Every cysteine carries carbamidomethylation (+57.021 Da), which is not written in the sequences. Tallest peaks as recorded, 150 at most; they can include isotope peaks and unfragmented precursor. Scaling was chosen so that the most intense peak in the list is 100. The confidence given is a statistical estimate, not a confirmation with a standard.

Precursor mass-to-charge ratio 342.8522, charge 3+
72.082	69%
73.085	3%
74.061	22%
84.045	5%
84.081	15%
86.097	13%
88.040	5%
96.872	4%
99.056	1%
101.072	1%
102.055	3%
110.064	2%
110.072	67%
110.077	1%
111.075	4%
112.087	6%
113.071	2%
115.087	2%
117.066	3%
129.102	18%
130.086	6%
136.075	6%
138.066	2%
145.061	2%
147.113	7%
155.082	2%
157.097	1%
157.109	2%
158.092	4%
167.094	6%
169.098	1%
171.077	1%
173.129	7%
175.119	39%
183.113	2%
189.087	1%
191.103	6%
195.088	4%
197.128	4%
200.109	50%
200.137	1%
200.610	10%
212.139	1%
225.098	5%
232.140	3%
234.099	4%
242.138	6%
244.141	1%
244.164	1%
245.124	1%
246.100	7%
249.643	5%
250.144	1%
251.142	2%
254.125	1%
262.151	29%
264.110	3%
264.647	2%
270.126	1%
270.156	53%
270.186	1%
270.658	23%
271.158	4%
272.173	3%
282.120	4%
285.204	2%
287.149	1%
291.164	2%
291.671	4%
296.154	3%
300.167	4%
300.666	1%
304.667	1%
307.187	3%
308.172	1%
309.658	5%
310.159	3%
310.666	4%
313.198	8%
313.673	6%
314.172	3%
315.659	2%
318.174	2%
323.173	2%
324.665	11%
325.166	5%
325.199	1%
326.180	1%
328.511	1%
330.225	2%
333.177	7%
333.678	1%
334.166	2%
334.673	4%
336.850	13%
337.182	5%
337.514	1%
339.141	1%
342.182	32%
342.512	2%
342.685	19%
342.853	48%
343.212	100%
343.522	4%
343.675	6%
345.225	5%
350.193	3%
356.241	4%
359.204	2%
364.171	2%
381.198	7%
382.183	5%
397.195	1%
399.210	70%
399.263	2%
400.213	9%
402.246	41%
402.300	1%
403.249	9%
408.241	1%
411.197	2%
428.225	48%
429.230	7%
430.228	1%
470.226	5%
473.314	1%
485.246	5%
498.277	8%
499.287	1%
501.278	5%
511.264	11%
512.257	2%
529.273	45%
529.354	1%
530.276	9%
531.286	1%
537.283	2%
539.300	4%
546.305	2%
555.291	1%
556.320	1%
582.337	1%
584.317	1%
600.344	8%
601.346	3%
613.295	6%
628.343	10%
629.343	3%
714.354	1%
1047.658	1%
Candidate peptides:
#1 RGVDTVHSR - very strong, 99%
Modifications: none; Chemical formula: C41H71N17O14; Calculated monoisotopic mass: 1025.5366 Da; Intensity explained: 55%; Bonds covered: 6 of 8; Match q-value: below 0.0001; Precursor neutral mass: 1025.535 Da; Order not fixed by the main ion series: R1-V3
Peak identities: 72.082 imm(V), 73.085 imm(V) M+1, 74.061 imm(T), 88.040 imm(D), 99.056 b2-NH3++, 110.072 imm(H), 111.075 imm(H) M+1, 112.087 imm(R-NH3), 129.102 GV-CO internal, 157.097 GV internal, 157.109 y1-H2O+, 158.092 y1-NH3+, 175.119 y1+, 191.103 y3-H2O++, 200.109 y3++, 200.610 y3++ M+1, 225.098 HS internal, 244.141 y2-H2O+, 245.124 y2-NH3+, 249.643 y4++, 250.144 y4++ M+1, 262.151 y2+, 285.204 a3+, 291.164 y5-H2O++, 300.167 y5++, 300.666 y5++ M+1, 313.198 b3+, 336.850 prec-H2O+++, 337.182 prec-H2O+++ M+1, 337.514 prec-H2O+++ M+2, 342.853 prec+++, 381.198 y3-H2O+, 382.183 y3-NH3+, 399.210 y3+, 400.213 y3+ M+1, 411.197 b4-NH3+, 428.225 b4+, 429.230 b4+ M+1, 498.277 y4+, 501.278 a5+, 511.264 b5-H2O+, 529.273 b5+, 530.276 b5+ M+1, 600.344 a6+, 601.346 a6+ M+1, 628.343 b6+, 629.343 b6+ M+1, 714.354 y6+

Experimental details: Conditions of this sample: organism: Synechococcus; treatment: cyanophage infection. Protein cleavage by trypsin. Spectra were recorded on Q Exactive using HCD fragmentation.